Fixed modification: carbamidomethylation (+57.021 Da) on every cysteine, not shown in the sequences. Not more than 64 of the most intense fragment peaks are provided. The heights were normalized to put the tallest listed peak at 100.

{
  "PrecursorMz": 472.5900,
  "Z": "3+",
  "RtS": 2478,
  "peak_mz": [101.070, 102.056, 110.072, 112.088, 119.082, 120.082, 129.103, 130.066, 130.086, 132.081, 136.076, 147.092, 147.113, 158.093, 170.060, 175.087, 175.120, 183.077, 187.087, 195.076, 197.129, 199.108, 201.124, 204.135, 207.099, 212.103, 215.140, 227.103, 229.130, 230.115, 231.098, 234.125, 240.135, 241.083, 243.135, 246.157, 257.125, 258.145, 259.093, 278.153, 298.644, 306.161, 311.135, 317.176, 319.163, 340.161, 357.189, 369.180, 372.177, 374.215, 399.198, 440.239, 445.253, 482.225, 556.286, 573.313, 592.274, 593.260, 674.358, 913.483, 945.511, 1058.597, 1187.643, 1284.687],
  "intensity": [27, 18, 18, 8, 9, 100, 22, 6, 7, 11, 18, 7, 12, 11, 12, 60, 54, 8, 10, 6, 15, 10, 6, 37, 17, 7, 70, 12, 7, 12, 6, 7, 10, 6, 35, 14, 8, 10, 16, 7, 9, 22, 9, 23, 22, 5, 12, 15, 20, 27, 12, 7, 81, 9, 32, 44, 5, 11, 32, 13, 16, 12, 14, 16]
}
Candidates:
- LEEISGLTQAQAR (99%)
Formula: C59H102N18O22
Theoretical neutral mass: 1414.7416 Da
Explained intensity: 45%
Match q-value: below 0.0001
Observed mass: 1414.748 Da
Peak annotations:
  101.07 immonium Q
  102.06 immonium E
  112.09 immonium R-NH3
  158.09 y1-NH3
  175.12 y1
  215.14 a2
  229.13 y2-NH3
  240.14 int(ISG-H2O)
  243.14 b2
  246.16 y2
  258.15 int(ISG)
  357.19 y3-NH3
  372.18 b3
  374.22 y3
  399.20 int(QAQA)
  445.25 y4
  556.29 y5-NH3
  573.31 y5
  674.36 y6
  913.48 y9-H2O

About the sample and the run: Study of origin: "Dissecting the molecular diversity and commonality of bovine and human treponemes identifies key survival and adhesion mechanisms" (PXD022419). Proteins were digested with trypsin. Data were collected on Q Exactive.